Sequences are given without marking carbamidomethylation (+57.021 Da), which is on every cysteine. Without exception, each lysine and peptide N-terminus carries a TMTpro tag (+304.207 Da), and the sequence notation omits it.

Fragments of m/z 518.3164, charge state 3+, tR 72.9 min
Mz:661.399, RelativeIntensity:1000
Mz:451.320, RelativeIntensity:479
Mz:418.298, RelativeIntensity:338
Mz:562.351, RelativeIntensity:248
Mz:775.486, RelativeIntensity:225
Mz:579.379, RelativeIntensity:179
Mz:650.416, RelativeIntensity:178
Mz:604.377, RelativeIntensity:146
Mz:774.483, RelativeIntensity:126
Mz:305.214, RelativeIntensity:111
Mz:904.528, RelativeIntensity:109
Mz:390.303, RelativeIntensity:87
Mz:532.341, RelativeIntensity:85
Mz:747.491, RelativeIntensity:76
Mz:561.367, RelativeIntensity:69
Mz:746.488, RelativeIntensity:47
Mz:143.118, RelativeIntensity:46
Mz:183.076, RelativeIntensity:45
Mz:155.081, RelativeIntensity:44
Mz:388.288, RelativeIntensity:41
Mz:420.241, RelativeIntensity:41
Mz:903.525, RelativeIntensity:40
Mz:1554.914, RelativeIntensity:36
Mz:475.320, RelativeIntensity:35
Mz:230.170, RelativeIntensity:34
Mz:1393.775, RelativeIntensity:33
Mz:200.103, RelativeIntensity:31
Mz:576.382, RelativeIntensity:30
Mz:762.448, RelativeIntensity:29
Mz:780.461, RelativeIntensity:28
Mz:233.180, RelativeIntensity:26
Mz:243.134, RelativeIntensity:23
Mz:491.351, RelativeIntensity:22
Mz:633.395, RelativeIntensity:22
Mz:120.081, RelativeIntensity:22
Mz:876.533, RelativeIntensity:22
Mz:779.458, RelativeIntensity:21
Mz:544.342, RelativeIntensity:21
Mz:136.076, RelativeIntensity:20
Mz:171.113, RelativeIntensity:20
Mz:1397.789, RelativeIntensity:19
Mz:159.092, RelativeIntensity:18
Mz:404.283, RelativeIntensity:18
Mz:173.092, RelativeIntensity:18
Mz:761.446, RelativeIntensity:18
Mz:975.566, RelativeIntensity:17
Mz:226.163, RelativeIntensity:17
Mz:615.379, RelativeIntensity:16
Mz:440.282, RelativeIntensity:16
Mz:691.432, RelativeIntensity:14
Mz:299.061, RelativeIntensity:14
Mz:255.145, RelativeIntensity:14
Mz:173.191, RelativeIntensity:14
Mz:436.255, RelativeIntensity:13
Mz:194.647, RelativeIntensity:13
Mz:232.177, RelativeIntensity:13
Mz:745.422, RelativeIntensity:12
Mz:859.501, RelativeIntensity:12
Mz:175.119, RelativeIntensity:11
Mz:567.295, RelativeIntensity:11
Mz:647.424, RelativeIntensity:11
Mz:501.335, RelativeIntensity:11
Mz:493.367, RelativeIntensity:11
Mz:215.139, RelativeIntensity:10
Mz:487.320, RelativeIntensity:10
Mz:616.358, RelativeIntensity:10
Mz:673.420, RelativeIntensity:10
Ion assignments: y1 at 451.320, y1++ at 226.163, y2 at 579.379, y3 at 650.416, y4 at 779.458, b1 at 418.298, b2 at 604.377, b3 at 661.399, b4 at 774.483, b5 at 903.525, y2-H2O at 561.367, y2-NH3 at 562.351, y4-H2O at 761.446, a1 at 390.303, a2 at 576.382, a4 at 746.488, internal GL-CO at 143.118, internal GL at 171.113, internal AQ at 200.103, internal LE-CO at 215.139, internal LE at 243.134, W immonium at 159.092, cleaved tag at 305.214
Best match: LWGLEAQK
ID confidence: very high, 99%
Mods: only the fixed ones | Precursor mass error: +0.2 ppm | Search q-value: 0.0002

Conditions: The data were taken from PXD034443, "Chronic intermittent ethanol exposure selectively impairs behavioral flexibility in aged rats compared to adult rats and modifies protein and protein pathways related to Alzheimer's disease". Source organism: Rattus norvegicus. Sample details: material: hippocampus; time: aged (70 weeks old at start); tmt mix: ethanol gavage and water gavage rats; fraction: 16. Protein digestion was performed with trypsin. Measurements were performed with Q Exactive HF as the instrument.